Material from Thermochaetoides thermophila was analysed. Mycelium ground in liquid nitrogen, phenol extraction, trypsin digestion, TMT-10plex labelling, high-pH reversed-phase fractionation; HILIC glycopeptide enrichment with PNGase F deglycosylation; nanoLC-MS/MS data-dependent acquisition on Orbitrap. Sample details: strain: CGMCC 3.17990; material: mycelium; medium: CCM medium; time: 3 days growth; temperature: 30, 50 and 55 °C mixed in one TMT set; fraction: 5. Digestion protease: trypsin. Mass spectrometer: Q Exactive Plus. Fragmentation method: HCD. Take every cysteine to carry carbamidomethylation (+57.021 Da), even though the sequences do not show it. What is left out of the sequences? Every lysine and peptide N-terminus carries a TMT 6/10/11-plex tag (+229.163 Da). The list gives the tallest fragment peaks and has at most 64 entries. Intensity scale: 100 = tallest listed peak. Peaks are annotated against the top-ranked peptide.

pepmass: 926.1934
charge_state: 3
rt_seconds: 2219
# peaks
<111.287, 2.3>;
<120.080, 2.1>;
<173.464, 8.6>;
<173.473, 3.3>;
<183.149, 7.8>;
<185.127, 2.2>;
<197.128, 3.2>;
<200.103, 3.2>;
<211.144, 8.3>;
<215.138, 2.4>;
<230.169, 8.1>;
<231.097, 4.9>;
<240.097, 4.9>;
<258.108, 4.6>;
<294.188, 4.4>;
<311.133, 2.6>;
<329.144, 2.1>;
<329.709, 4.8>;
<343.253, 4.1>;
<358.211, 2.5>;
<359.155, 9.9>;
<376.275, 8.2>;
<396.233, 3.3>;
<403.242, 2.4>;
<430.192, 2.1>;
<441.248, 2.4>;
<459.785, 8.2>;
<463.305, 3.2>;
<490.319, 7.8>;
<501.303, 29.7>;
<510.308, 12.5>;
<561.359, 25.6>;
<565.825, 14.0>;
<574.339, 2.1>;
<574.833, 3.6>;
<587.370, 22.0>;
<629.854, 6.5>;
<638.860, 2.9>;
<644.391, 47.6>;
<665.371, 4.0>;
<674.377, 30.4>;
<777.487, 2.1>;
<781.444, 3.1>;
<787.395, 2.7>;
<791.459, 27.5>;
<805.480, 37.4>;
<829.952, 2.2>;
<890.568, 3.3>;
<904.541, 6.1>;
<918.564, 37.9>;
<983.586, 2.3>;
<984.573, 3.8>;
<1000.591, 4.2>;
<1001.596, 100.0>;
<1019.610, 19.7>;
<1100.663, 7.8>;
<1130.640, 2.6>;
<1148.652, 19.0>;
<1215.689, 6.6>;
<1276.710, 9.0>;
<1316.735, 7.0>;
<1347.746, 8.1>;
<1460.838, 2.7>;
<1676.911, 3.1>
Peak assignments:
| m/z | ion |
|---|---|
| 376.275 | y1 +K |
| 587.370 | y3 +PN |
| 294.188 | y3++ |
| 644.391 | y4 +G |
| 791.459 | y5 +F |
| 396.233 | y5++ |
| 904.541 | y6 +L |
| 1001.596 | y7 +P |
| 501.303 | y7++ |
| 1100.663 | y8 +V |
| 1215.689 | y9 +D |
| 1316.735 | y10 +T |
| 343.253 | b1 +I |
| 490.319 | b2 +F |
| 561.359 | b3 +A |
| 805.480 | b5 +PF |
| 918.564 | b6 +L |
| 1019.610 | b7 +T |
| 1148.652 | b8 +E |
| 1276.710 | b9 +Q |
| 1347.746 | b10 +A |
| 1460.838 | b11 +L |
| 1676.911 | b13 +TD |
| 984.573 | y7-NH3 |
| 1130.640 | b8-H2O |
| 777.487 | a5 |
| 890.568 | a6 |
| 183.149 | int. PL-CO |
| 185.127 | int. AL |
| 197.128 | int. VP |
| 200.103 | int. QA |
| 211.144 | int. PL |
| 215.138 | int. LT |
| 231.097 | int. TE |
| 240.097 | int. EQ-H2O |
| 258.108 | int. EQ |
| 311.133 | int. EQA-H2O |
| 329.144 | int. EQA |
| 358.211 | int. PFL |
| 359.155 | int. TEQ |
| 430.192 | int. TEQA |
| 120.080 | immonium F |
| 230.169 | cleaved tag |
Plausible peptides:
1. IFAPFLTEQALTDVPLFGPNK - near certain
Modified residues: only the fixed ones
Molecular formula: C127[13C]8H208N26[15N]2O34
Monoisotopic mass: 2775.5617 Da
Precursor error: -1.2 ppm
Backbone bonds with an ion: 18 of 20
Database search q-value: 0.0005
Protein match: MIOS-like alpha-solenoid domain-containing protein (CTHT_0025440, G0S5Z2)
Residues: 425-445
Measured neutral mass: 2775.558 Da